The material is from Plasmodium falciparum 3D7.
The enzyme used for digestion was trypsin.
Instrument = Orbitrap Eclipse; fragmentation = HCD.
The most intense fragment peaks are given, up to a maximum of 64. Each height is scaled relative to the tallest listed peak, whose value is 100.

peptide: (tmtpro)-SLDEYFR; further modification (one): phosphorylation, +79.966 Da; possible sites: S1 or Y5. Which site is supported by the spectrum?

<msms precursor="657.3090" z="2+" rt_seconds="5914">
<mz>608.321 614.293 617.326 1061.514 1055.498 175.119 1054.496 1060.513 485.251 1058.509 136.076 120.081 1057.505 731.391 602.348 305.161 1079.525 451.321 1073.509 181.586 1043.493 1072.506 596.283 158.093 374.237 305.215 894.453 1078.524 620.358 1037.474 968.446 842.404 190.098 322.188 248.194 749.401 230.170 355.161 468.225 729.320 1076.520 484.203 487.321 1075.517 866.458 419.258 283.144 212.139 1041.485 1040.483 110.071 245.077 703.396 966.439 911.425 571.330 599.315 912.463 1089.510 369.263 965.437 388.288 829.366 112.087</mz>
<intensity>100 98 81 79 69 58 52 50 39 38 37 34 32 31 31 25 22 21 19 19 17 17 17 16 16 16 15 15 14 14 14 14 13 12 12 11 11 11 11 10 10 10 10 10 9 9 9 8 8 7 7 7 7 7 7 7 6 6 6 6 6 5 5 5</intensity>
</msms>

The peptide is (tmtpro)-S(ph)LDEYFR, with the modification on S1. S1, not Y5, is consistent with y3 at 485.251, y4 at 614.293 and y6 at 842.404.

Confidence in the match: 99%
Annotation:
- y1, 175.119
- y2, 322.188
- y3, 485.251
- y4, 614.293
- y5, 729.320
- y6, 842.404
- b4, 829.366
- y1-NH3, 158.093
- y2-NH3, 305.161
- y3-NH3, 468.225
- y4-H2O, 596.283
- b2-H3PO4, 487.321
- b3-H3PO4, 602.348
- b4-H3PO4, 731.391
- b5-H3PO4, 894.453
- prec-H3PO4^2, 608.321
- internal DE, 245.077
- imm R-NH3, 112.087
- imm F, 120.081
- imm Y, 136.076
- whole tag, 305.215